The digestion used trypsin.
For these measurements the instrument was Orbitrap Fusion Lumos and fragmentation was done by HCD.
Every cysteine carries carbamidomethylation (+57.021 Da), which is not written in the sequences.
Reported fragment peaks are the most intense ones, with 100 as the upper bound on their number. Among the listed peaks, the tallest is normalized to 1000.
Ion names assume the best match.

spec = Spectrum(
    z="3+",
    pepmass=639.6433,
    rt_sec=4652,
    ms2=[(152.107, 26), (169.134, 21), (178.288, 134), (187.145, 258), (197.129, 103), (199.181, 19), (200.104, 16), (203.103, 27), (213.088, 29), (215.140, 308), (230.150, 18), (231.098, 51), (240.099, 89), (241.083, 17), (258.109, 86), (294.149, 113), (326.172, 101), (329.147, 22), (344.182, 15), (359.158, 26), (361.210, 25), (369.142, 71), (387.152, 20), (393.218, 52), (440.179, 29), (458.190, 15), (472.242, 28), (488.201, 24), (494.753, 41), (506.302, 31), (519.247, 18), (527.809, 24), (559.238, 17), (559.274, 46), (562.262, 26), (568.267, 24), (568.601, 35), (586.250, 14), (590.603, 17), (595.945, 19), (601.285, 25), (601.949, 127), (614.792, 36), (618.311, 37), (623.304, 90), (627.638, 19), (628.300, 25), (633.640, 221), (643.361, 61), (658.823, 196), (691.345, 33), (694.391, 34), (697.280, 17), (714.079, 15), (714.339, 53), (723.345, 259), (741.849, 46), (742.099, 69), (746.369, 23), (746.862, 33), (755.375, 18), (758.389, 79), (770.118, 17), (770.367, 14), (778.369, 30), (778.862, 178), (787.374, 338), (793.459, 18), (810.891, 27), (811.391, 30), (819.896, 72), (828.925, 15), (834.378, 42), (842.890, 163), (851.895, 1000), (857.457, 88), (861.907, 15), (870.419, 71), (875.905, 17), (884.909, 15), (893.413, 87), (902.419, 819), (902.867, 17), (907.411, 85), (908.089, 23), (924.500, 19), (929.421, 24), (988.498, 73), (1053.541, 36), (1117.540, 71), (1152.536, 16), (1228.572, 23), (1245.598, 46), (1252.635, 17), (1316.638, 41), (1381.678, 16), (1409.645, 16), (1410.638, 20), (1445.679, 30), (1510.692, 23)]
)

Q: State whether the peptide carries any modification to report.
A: Yes. On the peptide: oxidation on M15.

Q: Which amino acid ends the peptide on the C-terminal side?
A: Lysine [K].

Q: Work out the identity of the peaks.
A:
- y2 +M[Oxidation]K, 294.149
- y3 +V, 393.218
- y4 +L, 506.302
- y5 +H, 643.361
- y6 +D, 758.389
- y7 +V, 857.457
- y8 +M, 988.498
- y8^2, 494.753
- y9 +E, 1117.540
- y9^2, 559.274
- y10 +Q, 1245.598
- y10^2, 623.304
- y11 +A, 1316.638
- y11^2, 658.823
- y12 +E, 1445.679
- y12^2, 723.345
- y13^2 +Q, 787.374
- y14^2 +E, 851.895
- y14^3, 568.267
- y15^2 +T, 902.419
- y15^3, 601.949
- b2 +IT, 215.140
- b3 +E, 344.182
- b4 +Q, 472.242
- b5 +E, 601.285
- b8 +AQE, 929.421
- y2-CH4SO, 230.150
- y6-CH4SO, 694.391
- y7-CH4SO, 793.459
- y8-CH4SO, 924.500
- y9-CH4SO, 1053.541
- y10-NH3, 1228.572
- y10-NH3^2, 614.792
- y11-CH4SO, 1252.635
- y12-CH4SO, 1381.678
- y12-CH4SO^2, 691.345
- y12-H2O^2, 714.339
- y13-CH4SO^2, 755.375
- y13-H2O^2, 778.369
- y13-NH3^2, 778.862
- y14-CH4SO^2, 819.896
- y14-H2O^2, 842.890
- y15-CH4SO^2, 870.419
- y15-H2O^2, 893.413
- b2-H2O, 197.129
- b3-H2O, 326.172
- a2, 187.145
- parent-CH4SO^3, 618.311
- parent-H2O^3, 633.640
- int(AQ), 200.104
- int(TE-CO), 203.103
- int(TE-H2O), 213.088
- int(TE), 231.098
- int(EQ-H2O), 240.099
- int(EQ), 258.109
- int(QEA), 329.147
- int(TEQ), 359.158
- int(EQE-H2O), 369.142
- int(EQE), 387.152
- int(EQEA), 458.190
- int(TEQE), 488.201
- y14^3+i, 568.601

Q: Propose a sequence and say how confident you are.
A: {"ITEQEAQEMVDHLVM[Oxidation]K": "very strong, 99%"}